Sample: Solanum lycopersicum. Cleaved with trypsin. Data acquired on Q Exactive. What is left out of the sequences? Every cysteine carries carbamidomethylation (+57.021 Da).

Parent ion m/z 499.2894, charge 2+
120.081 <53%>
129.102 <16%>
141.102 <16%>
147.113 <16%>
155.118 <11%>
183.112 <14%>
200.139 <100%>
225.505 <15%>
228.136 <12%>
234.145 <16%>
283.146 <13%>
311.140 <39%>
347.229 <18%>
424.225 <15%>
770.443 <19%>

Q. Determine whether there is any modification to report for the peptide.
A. Nope.

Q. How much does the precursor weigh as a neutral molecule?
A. Using (m/z − 1.00728) × 2, the mass is 996.564 Da.

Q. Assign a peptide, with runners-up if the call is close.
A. NIFYLISK
Conf.: fairly confident, 95%

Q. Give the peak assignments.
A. 147.113 (y1 +K) | 234.145 (y2 +S) | 347.229 (y3 +I) | 770.443 (y6 +FYL) | 228.136 (b2 +NI) | 129.102 (y1-H2O) | 200.139 (a2) | 283.146 (int. FY-CO) | 311.140 (int. FY) | 424.225 (int. IFY) | 120.081 (immonium F)

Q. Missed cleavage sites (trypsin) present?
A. No missed cleavages.

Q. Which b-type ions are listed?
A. b2.

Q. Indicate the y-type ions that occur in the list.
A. y1, y2, y3 and y6.